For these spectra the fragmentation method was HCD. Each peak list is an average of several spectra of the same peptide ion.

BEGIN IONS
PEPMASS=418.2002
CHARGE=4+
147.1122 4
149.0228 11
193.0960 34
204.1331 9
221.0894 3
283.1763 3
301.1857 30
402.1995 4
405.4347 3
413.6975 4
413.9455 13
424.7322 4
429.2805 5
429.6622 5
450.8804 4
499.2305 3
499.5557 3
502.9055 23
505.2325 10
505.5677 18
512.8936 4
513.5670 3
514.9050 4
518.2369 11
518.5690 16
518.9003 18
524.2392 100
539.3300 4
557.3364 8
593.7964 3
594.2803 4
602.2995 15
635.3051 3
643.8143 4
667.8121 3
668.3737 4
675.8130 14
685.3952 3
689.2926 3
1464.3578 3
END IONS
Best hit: VGYM(ox)H(ox)W(ox)YQQKPGK
Reliability: very high
Mods: oxidation on M4, oxidation on H5 and oxidation on W6
Calculated monoisotopic mass: 1668.7719 Da
Share of listed intensity explained: 70%
Labelled peaks:
* 147.1122 = y1
* 204.1331 = y2
* 301.1857 = y3
* 429.2805 = y4
* 557.3364 = y5
* 685.3952 = y6
* 424.7322 = y7(2+)
* 602.2995 = y9(2+)
* 675.8130 = y10(2+)
* 450.8804 = y10(3+)
* 505.2325 = y11(3+)
* 524.2392 = y12(3+)
* 283.1763 = y3-18
* 668.3737 = y6-17
* 643.8143 = y10-64(2+)
* 402.1995 = precursor-64(4+)
* 413.6975 = precursor-18(4+)
* 413.9455 = precursor-17(4+)
* 193.0960 = int GY-28
* 221.0894 = int GY
* 505.5677 = y11(3+) isotope